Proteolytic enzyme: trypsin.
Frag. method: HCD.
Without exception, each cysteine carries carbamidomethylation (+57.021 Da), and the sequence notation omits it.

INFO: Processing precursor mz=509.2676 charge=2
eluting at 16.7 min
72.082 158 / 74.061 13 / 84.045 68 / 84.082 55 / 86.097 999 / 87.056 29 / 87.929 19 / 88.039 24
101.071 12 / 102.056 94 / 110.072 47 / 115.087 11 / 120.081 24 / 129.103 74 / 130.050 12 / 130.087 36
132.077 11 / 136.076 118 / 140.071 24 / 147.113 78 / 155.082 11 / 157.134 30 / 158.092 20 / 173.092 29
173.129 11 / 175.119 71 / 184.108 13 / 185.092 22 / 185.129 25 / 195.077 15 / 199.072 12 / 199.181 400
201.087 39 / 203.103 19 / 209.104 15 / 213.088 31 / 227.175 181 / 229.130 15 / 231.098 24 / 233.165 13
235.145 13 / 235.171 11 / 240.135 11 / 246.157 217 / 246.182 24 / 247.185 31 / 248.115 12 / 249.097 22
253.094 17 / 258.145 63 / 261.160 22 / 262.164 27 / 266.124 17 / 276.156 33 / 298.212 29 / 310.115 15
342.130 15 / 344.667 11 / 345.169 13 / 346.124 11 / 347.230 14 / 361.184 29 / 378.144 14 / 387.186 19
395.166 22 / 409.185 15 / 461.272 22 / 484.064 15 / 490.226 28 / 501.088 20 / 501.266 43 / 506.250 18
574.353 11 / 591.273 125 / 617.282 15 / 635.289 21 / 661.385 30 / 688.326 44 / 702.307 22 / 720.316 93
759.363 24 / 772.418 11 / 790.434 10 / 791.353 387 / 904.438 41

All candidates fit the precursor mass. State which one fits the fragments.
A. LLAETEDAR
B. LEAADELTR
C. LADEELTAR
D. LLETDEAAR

The peptide is LLAETEDAR (A). Number of matched b and y ions: 10 for A, 2 for B, 4 for C and 5 for D.

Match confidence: secure, 99%
Fragment ions: 175.12 [y1]; 246.16 [y2]; 361.18 [y3]; 490.23 [y4]; 591.27 [y5]; 720.32 [y6]; 791.35 [y7]; 904.44 [y8]; 227.18 [b2]; 298.21 [b3]; 158.09 [y1-NH3]; 229.13 [y2-NH3]; 702.31 [y6-H2O]; 199.18 [a2]; 157.13 [int(LA-CO)]; 173.09 [int(AE-CO)]; 185.13 [int(LA)]; 201.09 [int(AE)]; 203.10 [int(ET-CO)]; 213.09 [int(ET-H2O)]; 231.10 [int(ET)]; 346.12 [int(TED)]; 74.06 [imm T]; 84.05 [imm E-H2O]; 86.10 [imm L/I]; 88.04 [imm D]; 102.06 [imm E]